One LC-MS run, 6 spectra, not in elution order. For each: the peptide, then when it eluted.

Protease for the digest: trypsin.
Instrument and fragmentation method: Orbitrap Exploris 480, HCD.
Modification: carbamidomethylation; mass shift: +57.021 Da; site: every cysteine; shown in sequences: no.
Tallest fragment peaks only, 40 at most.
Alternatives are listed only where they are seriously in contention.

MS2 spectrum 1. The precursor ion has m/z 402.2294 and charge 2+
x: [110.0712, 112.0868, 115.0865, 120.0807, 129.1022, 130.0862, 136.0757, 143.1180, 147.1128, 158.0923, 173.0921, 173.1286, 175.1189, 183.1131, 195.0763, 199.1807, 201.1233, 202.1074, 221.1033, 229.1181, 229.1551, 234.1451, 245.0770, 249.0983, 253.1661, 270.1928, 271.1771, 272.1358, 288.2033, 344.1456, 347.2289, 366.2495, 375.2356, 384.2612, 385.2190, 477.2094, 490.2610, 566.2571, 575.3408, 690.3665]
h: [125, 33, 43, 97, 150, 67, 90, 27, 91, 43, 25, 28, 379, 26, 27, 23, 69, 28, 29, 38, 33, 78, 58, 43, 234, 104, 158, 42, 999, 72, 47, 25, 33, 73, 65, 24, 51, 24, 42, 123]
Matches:
* LDDIISK | 0.99
Explained peaks:
| m/z | ion |
|---|---|
| 129.1022 | y1-H2O |
| 130.0862 | y1-NH3 |
| 147.1128 | y1 |
| 201.1233 | a2 |
| 229.1181 | b2 |
| 234.1451 | y2 |
| 344.1456 | b3 |
| 347.2289 | y3 |
| 575.3408 | y5 |
| 690.3665 | y6 |
Recorded at 42.4 min

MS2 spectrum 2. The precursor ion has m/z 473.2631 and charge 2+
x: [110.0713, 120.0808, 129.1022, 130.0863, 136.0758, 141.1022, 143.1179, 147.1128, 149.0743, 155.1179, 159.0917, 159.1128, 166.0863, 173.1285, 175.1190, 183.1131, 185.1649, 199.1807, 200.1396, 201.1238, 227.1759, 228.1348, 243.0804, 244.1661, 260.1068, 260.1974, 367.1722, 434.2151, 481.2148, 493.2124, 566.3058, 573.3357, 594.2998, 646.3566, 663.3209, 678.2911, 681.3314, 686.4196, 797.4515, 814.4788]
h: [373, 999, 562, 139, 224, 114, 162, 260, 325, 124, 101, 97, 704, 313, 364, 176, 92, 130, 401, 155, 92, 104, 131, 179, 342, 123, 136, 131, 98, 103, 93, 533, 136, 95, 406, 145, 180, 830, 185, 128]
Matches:
* MQIGDIIR | 0.99
Explained peaks:
| m/z | ion |
|---|---|
| 175.1190 | y1 |
| 243.0804 | b2-NH3 |
| 260.1068 | b2 |
| 573.3357 | y5 |
| 686.4196 | y6 |
| 797.4515 | y7-NH3 |
| 814.4788 | y7 |
Recorded at 54.3 min

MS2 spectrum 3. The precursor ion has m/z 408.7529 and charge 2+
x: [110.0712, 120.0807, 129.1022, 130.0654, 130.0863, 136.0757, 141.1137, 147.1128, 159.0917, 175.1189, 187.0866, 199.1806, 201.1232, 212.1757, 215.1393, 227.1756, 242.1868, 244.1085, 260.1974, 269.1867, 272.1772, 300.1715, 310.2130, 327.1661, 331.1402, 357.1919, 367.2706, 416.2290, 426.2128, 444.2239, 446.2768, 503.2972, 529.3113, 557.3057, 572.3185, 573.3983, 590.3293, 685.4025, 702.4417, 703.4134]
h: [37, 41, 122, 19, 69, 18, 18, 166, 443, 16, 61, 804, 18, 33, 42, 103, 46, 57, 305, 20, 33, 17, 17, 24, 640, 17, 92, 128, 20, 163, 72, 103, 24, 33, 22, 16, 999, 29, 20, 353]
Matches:
* IISGWLK | 0.99
Explained peaks:
| m/z | ion |
|---|---|
| 129.1022 | y1-H2O |
| 130.0863 | y1-NH3 |
| 147.1128 | y1 |
| 159.0917 | imm. W |
| 199.1806 | a2 |
| 201.1232 | int(IS) |
| 227.1756 | b2 |
| 242.1868 | y2-H2O |
| 244.1085 | int(GW) |
| 260.1974 | y2 |
| 272.1772 | int(WL-CO) |
| 300.1715 | int(WL) |
| 331.1402 | int(SGW) |
| 357.1919 | int(GWL) |
| 444.2239 | int(ISGW) |
| 446.2768 | y3 |
| 503.2972 | y4 |
| 529.3113 | a5 |
| 557.3057 | b5 |
| 572.3185 | y5-H2O |
| 590.3293 | y5 |
| 685.4025 | y6-H2O |
| 703.4134 | y6 |
Recorded at 57.5 min

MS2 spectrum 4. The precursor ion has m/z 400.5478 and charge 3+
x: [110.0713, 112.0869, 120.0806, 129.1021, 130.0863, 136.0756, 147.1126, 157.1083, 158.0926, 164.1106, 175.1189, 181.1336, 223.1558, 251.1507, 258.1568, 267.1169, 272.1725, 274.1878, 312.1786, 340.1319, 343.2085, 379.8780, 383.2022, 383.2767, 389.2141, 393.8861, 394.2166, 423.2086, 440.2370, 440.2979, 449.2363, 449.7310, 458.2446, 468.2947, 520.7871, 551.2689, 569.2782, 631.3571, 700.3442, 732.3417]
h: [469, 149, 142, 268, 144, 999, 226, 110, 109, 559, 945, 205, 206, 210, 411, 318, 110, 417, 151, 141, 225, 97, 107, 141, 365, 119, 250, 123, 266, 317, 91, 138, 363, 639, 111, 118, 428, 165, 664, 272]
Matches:
* RTPLYEQHR | 0.99
Explained peaks:
| m/z | ion |
|---|---|
| 110.0713 | imm. H |
| 112.0869 | imm. R-NH3 |
| 136.0756 | imm. Y |
| 157.1083 | y1-H2O |
| 158.0926 | y1-NH3 |
| 175.1189 | y1 |
| 258.1568 | b2 |
| 312.1786 | y2 |
| 440.2370 | y3 |
| 440.2979 | a4 |
| 468.2947 | b4 |
| 551.2689 | y4-H2O |
| 569.2782 | y4 |
| 631.3571 | b5 |
| 732.3417 | y5 |
Recorded at 32.8 min

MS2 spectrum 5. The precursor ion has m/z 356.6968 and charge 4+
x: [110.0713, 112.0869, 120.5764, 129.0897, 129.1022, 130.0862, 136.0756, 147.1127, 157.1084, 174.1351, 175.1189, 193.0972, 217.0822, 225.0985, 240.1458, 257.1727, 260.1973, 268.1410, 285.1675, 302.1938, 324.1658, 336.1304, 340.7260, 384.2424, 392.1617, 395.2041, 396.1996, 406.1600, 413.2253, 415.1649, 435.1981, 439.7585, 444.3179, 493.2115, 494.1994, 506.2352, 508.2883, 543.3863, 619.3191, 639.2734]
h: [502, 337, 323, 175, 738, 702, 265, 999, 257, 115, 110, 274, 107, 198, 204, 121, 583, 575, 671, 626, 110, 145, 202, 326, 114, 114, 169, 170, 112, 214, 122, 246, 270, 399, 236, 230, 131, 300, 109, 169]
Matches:
* RQQDESHVAILK | 0.99
Explained peaks:
| m/z | ion |
|---|---|
| 110.0713 | imm. H |
| 112.0869 | imm. R-NH3 |
| 129.1022 | y1-H2O |
| 130.0862 | y1-NH3 |
| 147.1127 | y1 |
| 217.0822 | int(ES) |
| 225.0985 | int(SH) |
| 257.1727 | a2 |
| 260.1973 | y2 |
| 268.1410 | b2-NH3 |
| 285.1675 | b2 |
| 324.1658 | int(SHV) |
| 340.7260 | y6++ |
| 384.2424 | y7++ |
| 395.2041 | int(SHVA) |
| 396.1996 | b3-NH3 |
| 413.2253 | b3 |
| 439.7585 | y8-H2O++ |
| 444.3179 | y4 |
| 543.3863 | y5 |
Recorded at 39.7 min

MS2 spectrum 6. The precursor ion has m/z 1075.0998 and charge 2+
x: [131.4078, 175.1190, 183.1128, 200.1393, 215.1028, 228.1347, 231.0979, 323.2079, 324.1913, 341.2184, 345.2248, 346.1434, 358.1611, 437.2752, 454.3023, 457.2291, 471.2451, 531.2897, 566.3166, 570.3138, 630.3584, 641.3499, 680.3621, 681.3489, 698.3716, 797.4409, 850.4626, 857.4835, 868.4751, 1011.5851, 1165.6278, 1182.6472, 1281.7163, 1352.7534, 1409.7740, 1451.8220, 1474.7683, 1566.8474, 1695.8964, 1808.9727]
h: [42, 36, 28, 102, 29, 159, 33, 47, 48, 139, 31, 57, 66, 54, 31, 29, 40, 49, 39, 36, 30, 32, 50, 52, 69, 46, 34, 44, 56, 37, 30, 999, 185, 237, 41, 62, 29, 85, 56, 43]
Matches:
* QVILEDVAVPVENIVGELGR | 0.99
Explained peaks:
| m/z | ion |
|---|---|
| 175.1190 | y1 |
| 200.1393 | a2 |
| 215.1028 | int(DV) |
| 228.1347 | b2 |
| 323.2079 | b3-H2O |
| 324.1913 | b3-NH3 |
| 341.2184 | b3 |
| 345.2248 | y3 |
| 358.1611 | int(LED) |
| 437.2752 | b4-NH3 |
| 454.3023 | b4 |
| 457.2291 | int(LEDV) |
| 471.2451 | int(ILED) |
| 531.2897 | y5 |
| 566.3166 | b5-NH3 |
| 630.3584 | y6 |
| 680.3621 | b6-H2O |
| 681.3489 | b6-NH3 |
| 698.3716 | b6 |
| 797.4409 | b7 |
| 850.4626 | b8-H2O |
| 857.4835 | y8 |
| 868.4751 | b8 |
| 1165.6278 | y11-NH3 |
| 1182.6472 | y11 |
| 1281.7163 | y12 |
| 1352.7534 | y13 |
| 1451.8220 | y14 |
| 1566.8474 | y15 |
| 1695.8964 | y16 |
| 1808.9727 | y17 |
Recorded at 76.6 min